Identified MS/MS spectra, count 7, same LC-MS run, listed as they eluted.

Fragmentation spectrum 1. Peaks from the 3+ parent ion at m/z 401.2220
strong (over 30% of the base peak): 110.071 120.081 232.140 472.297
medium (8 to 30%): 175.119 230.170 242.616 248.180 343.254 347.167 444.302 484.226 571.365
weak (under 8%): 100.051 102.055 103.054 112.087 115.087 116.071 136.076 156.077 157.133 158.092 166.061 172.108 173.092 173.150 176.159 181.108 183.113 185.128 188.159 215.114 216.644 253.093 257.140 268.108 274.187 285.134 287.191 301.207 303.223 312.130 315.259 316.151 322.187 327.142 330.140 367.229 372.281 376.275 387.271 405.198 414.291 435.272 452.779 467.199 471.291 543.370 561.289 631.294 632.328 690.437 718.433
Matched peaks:
175.119  y1 +R
232.140  y2 +G
347.167  y3 +D
484.226  y4 +H
242.616  y4^2+
631.294  y5 +F
316.151  y5^2+
343.254  b1 +[TMT6plex]-L
472.297  b2 +E
571.365  b3 +V
718.433  b4 +F
158.092  y1-17
215.114  y2-17
330.140  y3-17
467.199  y4-17
315.259  a1
444.302  a2
543.370  a3
690.437  a4
253.093  internal-HD
257.140  internal-FH-28
285.134  internal-FH
102.055  Imm-E
110.071  Imm-H
112.087  Imm-R-17
120.081  Imm-F
230.170  whole tag
Matches:
  [TMT6plex]-LEVFHDGR: 0.99

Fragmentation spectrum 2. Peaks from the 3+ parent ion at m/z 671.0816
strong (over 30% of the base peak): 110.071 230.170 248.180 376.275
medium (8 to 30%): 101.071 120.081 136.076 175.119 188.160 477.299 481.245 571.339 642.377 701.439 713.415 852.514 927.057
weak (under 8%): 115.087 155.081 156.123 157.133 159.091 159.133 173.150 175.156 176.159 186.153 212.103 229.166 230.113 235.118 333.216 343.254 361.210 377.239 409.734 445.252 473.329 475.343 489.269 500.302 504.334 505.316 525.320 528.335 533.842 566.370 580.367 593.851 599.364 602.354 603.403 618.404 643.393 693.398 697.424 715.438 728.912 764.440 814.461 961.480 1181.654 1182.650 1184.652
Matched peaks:
376.275  y1 +K[TMT6plex]
505.316  y2 +E
618.404  y3 +L
852.514  y5 +PH
361.210  b1 +[TMT6plex]-M
489.269  b3 +GA
602.354  b4 +L
715.438  b5 +I
580.367  b7^2+ +SK[TMT6plex]
697.424  b9^2+ +PH
333.216  a1
110.071  Imm-H
230.170  whole tag
Matches:
  [TMT6plex]-MGALISK[TMT6plex]PHLEK[TMT6plex]: 0.99

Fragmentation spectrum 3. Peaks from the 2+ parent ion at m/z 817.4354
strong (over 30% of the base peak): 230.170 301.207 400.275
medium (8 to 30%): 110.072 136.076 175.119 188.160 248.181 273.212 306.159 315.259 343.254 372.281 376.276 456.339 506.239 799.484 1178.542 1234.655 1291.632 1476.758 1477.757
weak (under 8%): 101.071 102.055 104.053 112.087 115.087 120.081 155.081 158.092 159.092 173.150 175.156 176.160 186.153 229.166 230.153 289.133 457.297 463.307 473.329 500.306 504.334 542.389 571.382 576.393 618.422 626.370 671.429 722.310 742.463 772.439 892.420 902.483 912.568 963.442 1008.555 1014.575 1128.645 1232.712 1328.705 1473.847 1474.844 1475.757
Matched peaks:
175.119  y1 +R
306.159  y2 +M
506.239  y4 +AE
722.310  y6 +SE
892.420  y8 +GI
1178.542  y11 +SQA
1291.632  y12 +L
343.254  b1 +[TMT6plex]-L
456.339  b2 +L
671.429  b4 +SQ
742.463  b5 +A
799.484  b6 +G
912.568  b7 +I
1128.645  b9 +SE
158.092  y1-17
289.133  y2-17
315.259  a1
101.071  Imm-Q
102.055  Imm-E
104.053  Imm-M
112.087  Imm-R-17
230.170  whole tag
Matches:
  [TMT6plex]-LLSQAGISEAEMR: 0.90

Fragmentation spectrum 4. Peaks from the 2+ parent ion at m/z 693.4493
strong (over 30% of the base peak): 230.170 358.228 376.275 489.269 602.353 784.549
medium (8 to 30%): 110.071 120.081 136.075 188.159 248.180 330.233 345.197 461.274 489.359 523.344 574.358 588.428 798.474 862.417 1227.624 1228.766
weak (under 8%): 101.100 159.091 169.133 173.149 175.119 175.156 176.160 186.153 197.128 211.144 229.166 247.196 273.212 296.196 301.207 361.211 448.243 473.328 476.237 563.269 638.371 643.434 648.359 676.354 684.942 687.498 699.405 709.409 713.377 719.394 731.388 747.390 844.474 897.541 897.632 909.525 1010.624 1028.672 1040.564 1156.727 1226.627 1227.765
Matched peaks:
376.275  y1 +K[TMT6plex]
489.359  y2 +L
588.428  y3 +V
687.498  y4 +V
784.549  y5 +P
897.632  y6 +L
1028.672  y7 +M
358.228  b1 +[TMT6plex]-Q
489.269  b2 +M
602.353  b3 +L
699.405  b4 +P
798.474  b5 +V
897.541  b6 +V
1010.624  b7 +L
330.233  a1
461.274  a2
574.358  a3
684.942  parent-17^2+
169.133  internal-PV-28
197.128  internal-PV
211.144  internal-LP
296.196  internal-PVV
230.170  whole tag
Matches:
  [TMT6plex]-QMLPVVLK[TMT6plex]: 0.99
Probably co-isolated: [TMT6plex]-DMSLADFK[TMT6plex]/2 at m/z 692.88, with b2 476.237, y2 523.344, b3 563.269, y3 638.371, b4 676.354, y4 709.409, b5 747.390, b6 862.417, y6 909.525, y7 1040.564

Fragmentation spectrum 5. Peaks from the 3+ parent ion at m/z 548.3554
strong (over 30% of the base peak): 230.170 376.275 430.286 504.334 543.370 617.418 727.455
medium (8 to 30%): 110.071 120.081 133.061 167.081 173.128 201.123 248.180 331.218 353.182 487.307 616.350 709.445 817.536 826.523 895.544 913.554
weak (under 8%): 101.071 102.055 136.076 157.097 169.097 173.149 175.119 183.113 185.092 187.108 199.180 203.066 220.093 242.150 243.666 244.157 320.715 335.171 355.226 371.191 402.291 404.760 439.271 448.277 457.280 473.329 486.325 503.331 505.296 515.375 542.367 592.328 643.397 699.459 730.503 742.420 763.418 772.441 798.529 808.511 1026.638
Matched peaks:
376.275  y1 +K[TMT6plex]
504.334  y2 +Q
617.418  y3 +L
730.503  y4 +L
817.536  y5 +S
331.218  b1 +[TMT6plex]-T
430.286  b2 +V
543.370  b3 +L
727.455  b5 +PS
826.523  b6 +V
913.554  b7 +S
1026.638  b8 +L
486.325  y2-18
487.307  y2-17
244.157  y2-17^2+
709.445  b5-18
808.511  b6-18
895.544  b7-18
402.291  a2
515.375  a3
699.459  a5
798.529  a6
157.097  internal-PS-28
167.081  internal-PS-18
169.097  internal-SV-18
173.128  internal-SL-28
183.113  internal-SL-18
185.092  internal-PS
187.108  internal-SV
201.123  internal-SL
242.150  internal-LQ
371.191  internal-PSVS
101.071  Imm-Q
230.170  whole tag
Matches:
  [TMT6plex]-TVLPSVSLLQK[TMT6plex]: 0.99

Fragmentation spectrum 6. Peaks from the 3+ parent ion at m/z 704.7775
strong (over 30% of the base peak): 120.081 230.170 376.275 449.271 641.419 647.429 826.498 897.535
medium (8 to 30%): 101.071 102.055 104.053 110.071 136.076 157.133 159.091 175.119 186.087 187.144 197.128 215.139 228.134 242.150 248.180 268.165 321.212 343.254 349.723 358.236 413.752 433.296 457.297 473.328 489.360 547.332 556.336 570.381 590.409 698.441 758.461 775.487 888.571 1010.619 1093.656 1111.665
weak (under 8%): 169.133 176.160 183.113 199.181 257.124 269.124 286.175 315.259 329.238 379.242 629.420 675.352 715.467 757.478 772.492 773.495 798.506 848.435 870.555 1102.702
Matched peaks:
376.275  y1 +K[TMT6plex]
489.360  y2 +I
590.409  y3 +T
647.429  y4 +G
775.487  y5 +Q
888.571  y6 +L
1102.702  y8 +TI
343.254  b1 +[TMT6plex]-I
457.297  b2 +N
570.381  b3 +I
641.419  b4 +A
698.441  b5 +G
826.498  b6 +Q
897.535  b7 +A
1010.619  b8 +I
1111.665  b9 +T
629.420  y4-18
757.478  y5-18
758.461  y5-17
379.242  y5-18^2+
870.555  y6-18
1093.656  b9-18
315.259  a1
798.506  a6
186.087  internal-GQ
187.144  internal-IT-28
197.128  internal-IT-18
215.139  internal-IT
228.134  internal-NI
242.150  internal-LQ
257.124  internal-AGQ
268.165  internal-AIT-18
286.175  internal-AIT
101.071  Imm-Q
230.170  whole tag
Matches:
  [TMT6plex]-INIAGQAITILQGTIK[TMT6plex]: 0.99

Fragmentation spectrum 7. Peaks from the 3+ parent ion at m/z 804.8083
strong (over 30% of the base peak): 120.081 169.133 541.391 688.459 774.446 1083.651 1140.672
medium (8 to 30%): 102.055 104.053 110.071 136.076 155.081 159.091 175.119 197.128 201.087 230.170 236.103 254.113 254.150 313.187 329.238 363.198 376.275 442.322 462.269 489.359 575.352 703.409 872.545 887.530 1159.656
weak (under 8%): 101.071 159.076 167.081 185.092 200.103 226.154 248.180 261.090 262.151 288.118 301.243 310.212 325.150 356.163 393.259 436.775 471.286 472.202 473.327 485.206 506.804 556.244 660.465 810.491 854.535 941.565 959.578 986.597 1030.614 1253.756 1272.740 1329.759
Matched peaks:
175.119  y1 +R
262.151  y2 +S
363.198  y3 +T
462.269  y4 +V
575.352  y5 +L
703.409  y6 +Q
774.446  y7 +A
887.530  y8 +L
986.597  y9 +V
1083.651  y10 +P
1140.672  y11 +G
1253.756  y12 +L
329.238  b1 +[TMT6plex]-V
442.322  b2 +L
541.391  b3 +V
688.459  b4 +F
872.545  b6 +PS
959.578  b7 +S
1030.614  b8 +A
1159.656  b9 +E
1272.740  b10 +L
1329.759  b11 +G
854.535  b6-18
941.565  b7-18
301.243  a1
660.465  a4
155.081  internal-GP
159.076  internal-SA
167.081  internal-PS-18
169.133  internal-PV-28
185.092  internal-PS
197.128  internal-PV
200.103  internal-AQ
201.087  internal-AE
254.150  internal-GPV
288.118  internal-SAE
310.212  internal-PVL
313.187  internal-LAQ
472.202  internal-PSSAE
101.071  Imm-Q
102.055  Imm-E
120.081  Imm-F
230.170  whole tag
Matches:
  [TMT6plex]-VLVFPSSAELGPVLAQLVTSR: 0.99

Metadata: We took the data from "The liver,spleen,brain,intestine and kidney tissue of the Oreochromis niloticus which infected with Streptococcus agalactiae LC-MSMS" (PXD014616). Source organism: Oreochromis niloticus niloticus. Nile tilapia were infected with a virulent Streptococcus agalactiae strain (HN016) or its attenuated passage-derived strain (YM001), alongside uninfected controls, to study how the pathogen causes acute meningitis. Host tissues were analysed by TMT-labelled quantitative proteomics with high-pH peptide fractionation. Conditions of this sample: fraction: 10. enzyme=trypsin. Spectra were recorded on Q Exactive using HCD fragmentation.